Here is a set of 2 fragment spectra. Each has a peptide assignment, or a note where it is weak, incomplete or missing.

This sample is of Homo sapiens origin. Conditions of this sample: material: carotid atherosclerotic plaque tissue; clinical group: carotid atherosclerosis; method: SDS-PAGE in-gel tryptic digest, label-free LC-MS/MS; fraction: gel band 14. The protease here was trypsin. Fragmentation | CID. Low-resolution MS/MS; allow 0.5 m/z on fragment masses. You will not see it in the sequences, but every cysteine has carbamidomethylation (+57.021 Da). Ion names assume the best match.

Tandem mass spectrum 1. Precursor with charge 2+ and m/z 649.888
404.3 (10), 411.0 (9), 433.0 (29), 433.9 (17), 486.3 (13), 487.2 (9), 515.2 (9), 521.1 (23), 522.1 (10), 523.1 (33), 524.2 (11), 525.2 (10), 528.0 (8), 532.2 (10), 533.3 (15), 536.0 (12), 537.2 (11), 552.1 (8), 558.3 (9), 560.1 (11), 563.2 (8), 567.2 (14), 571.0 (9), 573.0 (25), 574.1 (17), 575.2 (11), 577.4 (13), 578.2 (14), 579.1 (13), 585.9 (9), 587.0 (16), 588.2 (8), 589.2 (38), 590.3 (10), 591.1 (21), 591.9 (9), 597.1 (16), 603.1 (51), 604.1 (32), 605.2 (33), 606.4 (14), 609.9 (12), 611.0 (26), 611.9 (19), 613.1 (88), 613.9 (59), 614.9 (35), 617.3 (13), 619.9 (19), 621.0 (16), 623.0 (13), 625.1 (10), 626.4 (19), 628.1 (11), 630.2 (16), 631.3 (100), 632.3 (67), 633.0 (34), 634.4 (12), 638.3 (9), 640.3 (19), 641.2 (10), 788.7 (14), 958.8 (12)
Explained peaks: no assignments
Potential peptides: unknown

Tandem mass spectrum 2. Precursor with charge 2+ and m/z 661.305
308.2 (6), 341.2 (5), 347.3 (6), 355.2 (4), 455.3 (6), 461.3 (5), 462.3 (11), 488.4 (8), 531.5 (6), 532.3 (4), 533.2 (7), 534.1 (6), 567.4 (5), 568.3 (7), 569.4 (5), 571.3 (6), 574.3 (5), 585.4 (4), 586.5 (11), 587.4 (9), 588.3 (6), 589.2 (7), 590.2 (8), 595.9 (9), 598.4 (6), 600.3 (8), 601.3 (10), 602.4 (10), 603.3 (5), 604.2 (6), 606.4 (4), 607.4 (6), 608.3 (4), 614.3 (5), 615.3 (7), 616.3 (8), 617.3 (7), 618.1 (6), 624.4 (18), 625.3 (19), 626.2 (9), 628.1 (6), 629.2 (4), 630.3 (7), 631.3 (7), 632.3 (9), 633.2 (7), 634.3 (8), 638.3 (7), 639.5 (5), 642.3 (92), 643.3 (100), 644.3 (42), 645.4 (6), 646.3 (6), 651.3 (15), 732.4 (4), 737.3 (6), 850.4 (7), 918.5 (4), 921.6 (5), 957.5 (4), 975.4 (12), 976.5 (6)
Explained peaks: {"y3": 347.3, "y6": 590.2, "y7": 737.3, "y8": 850.4, "y9": 921.6, "b7": 585.4, "b8": 732.4, "b11": 975.4, "b6-NH3": 455.3, "b7-H2O": 567.4, "b7-NH3": 568.3, "b11 isotope": 976.5}
Potential peptides:
- GTAGNALM(ox)DGASQL [moderate, 70%]